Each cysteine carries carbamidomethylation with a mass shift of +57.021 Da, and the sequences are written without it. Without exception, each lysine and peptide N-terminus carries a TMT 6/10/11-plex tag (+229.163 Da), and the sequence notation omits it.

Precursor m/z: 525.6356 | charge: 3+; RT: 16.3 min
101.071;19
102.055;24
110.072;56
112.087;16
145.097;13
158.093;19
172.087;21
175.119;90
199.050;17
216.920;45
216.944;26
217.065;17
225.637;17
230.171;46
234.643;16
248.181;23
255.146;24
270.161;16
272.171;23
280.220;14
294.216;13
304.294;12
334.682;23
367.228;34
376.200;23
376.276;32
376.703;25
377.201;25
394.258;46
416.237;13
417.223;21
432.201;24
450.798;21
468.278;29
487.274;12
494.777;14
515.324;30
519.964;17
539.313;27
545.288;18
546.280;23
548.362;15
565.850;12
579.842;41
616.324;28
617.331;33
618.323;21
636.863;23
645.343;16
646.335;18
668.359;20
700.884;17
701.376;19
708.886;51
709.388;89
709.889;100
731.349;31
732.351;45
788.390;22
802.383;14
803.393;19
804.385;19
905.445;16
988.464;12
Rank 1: KAELEENQR
Confidence: 99%
Alternative assignments: none in contention
Modified residues: only the fixed ones; Calculated mass: 1573.8830 Da; Explained intensity: 28%; Backbone bonds with an ion: 7 of 8; Protein's organism: Rattus norvegicus; Measured neutral mass: 1573.885 Da
Explained peaks:
- 175.119: y1 +R
- 417.223: y3 +NQ
- 788.390: y6 +LEE
- 988.464: y8 +AE
- 294.216: b1++ +K
- 394.258: b3++ +AE
- 450.798: b4++ +L
- 515.324: b5++ +E
- 579.842: b6++ +E
- 636.863: b7++ +N
- 700.884: b8++ +Q
- 158.093: y1-NH3
- 519.964: p-NH3+++
- 101.071: Q immonium
- 102.055: E immonium
- 112.087: R-NH3 immonium
- 230.171: whole tag

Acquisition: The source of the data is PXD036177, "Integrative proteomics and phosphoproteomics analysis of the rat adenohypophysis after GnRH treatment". Species of origin: Rattus norvegicus. The protein sample was treated with trypsin for digestion. Instrument and fragmentation method: Q Exactive HF, HCD.